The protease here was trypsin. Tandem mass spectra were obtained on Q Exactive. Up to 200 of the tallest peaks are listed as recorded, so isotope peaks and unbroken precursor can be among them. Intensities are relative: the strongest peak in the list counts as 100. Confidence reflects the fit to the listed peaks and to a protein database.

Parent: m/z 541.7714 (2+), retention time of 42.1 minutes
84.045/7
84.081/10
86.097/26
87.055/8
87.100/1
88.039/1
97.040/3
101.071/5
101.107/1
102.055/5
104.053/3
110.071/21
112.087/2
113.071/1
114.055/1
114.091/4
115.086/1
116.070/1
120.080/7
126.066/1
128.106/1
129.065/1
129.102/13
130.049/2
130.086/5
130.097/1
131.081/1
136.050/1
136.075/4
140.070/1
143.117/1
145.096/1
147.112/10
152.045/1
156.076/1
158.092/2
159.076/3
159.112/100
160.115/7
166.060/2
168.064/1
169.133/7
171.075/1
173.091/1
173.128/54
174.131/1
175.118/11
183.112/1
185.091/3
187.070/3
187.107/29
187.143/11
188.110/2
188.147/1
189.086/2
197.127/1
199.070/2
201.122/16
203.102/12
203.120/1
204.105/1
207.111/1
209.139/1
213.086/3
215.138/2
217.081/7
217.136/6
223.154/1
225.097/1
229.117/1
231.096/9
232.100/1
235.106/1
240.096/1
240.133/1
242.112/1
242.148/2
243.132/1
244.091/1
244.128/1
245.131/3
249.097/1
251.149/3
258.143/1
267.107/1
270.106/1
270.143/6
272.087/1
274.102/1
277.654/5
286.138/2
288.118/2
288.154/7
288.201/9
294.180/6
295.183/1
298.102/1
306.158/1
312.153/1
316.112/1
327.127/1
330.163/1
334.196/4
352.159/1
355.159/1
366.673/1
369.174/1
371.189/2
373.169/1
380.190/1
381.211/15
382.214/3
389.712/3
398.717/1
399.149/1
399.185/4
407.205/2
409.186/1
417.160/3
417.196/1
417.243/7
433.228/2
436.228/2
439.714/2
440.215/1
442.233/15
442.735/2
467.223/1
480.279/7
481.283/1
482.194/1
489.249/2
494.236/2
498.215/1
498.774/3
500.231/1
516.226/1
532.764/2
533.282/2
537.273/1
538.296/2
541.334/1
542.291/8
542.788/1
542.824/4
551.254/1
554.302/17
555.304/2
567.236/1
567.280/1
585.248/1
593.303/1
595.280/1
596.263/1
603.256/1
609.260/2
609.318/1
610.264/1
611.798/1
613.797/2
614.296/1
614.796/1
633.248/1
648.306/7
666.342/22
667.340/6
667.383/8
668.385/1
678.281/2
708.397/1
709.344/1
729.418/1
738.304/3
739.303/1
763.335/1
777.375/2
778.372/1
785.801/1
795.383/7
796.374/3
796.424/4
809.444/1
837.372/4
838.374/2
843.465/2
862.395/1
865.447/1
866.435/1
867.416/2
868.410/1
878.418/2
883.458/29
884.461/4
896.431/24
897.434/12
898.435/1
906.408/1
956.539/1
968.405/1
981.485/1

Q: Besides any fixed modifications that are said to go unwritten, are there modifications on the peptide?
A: No, there is none to report.

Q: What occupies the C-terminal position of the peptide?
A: Lysine [K].

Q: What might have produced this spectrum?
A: SVTEGEVSFK
Assignment confidence: 99%

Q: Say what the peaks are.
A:
147.11 y1 +K
294.18 y2 +F
381.21 y3 +S
480.28 y4 +V
609.32 y5 +E
666.34 y6 +G
795.38 y7 +E
896.43 y8 +T
187.11 b2 +SV
288.15 b3 +T
417.20 b4 +E
603.26 b6 +GE
129.10 y1-H2O
130.09 y1-NH3
777.38 y7-H2O
878.42 y8-H2O
439.71 y8-H2O^2
489.25 y9-H2O^2
270.14 b3-H2O
399.19 b4-H2O
585.25 b6-H2O
159.11 a2
532.76 precursor-H2O^2
270.11 internal TEG-H2O
286.14 internal GEV
288.12 internal TEG
298.10 internal EGE-H2O
312.15 internal VTE-H2O
316.11 internal EGE
330.16 internal VTE
373.17 internal GEVS
417.16 internal TEGE
84.05 immonium E-H2O
84.08 immonium K-NH3
101.11 immonium K
102.06 immonium E
120.08 immonium F
160.12 a2+i
188.11 b2+i
295.18 y2+i
382.21 y3+i
440.22 y8-H2O^2+i
481.28 y4+i
778.37 y7-H2O+i
897.43 y8+i
898.44 y8+2i
Likely interfering peptide: SLSELHELR [z=2] - y1 175.12, b2 201.12, y2 288.20, y3 417.24, y4 554.30, b6 667.34, y5 667.38, b7 796.37, y6 796.42, y7 883.46